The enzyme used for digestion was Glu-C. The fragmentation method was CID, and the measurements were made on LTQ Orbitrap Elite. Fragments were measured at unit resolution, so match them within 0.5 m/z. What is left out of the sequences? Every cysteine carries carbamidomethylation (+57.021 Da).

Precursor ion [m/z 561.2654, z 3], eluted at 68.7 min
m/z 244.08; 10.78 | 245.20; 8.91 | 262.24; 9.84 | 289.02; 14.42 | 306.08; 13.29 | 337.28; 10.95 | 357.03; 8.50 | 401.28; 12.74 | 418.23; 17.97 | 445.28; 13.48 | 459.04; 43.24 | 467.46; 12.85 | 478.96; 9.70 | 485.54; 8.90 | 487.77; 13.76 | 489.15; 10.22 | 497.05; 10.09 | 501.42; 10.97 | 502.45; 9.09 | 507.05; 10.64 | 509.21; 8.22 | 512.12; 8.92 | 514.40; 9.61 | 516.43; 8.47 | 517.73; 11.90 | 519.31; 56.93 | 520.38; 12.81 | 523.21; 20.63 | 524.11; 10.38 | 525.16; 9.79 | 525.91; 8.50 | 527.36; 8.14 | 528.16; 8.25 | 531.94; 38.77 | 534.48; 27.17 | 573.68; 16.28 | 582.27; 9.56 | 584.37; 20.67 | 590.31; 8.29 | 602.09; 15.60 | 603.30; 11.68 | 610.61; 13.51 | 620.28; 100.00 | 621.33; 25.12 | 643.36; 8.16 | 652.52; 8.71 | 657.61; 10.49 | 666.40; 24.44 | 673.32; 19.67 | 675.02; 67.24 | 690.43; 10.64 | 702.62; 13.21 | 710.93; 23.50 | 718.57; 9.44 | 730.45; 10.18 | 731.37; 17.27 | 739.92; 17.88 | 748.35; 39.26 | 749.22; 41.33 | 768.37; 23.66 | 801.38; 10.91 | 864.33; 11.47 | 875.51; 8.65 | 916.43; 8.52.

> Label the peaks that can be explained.
262.24	y2
306.08	a2
418.23	y3
467.46	b7++
497.05	y8++
519.31	y4
520.38	y4 13C
531.94	b8++
582.27	b9++
620.28	y5
621.33	y5 13C
673.32	b5-NH3
675.02	y11++
690.43	b5
710.93	b11++
748.35	y12++
749.22	y6
864.33	y7

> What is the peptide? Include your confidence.
WFKLDQDETTRNE 99%